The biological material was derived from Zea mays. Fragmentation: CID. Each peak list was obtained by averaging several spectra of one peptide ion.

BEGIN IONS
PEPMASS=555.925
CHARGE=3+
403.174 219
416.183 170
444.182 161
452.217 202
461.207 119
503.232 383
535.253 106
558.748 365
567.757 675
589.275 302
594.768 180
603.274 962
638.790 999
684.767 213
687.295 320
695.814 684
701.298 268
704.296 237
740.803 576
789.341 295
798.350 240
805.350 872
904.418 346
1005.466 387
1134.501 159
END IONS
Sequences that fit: {"AGFNAAETVTDHYGGR": 0.99}
PTMs: none | Formula: C71H104N22O25 | Stretches of unproven order: A1-F3, Y13-R16
Peaks accounted for:
y7++ 403.174
b5-NH3 444.182
y4 452.217
b5 461.207
y9++ 503.232
y10-H2O++ 558.748
y10++ 567.757
y5 589.275
y11-NH3++ 594.768
y11++ 603.274
y12++ 638.790
y13++ 695.814
y6 704.296
y15-NH3++ 789.341
y7 805.350
y8 904.418
y9 1005.466
y10 1134.501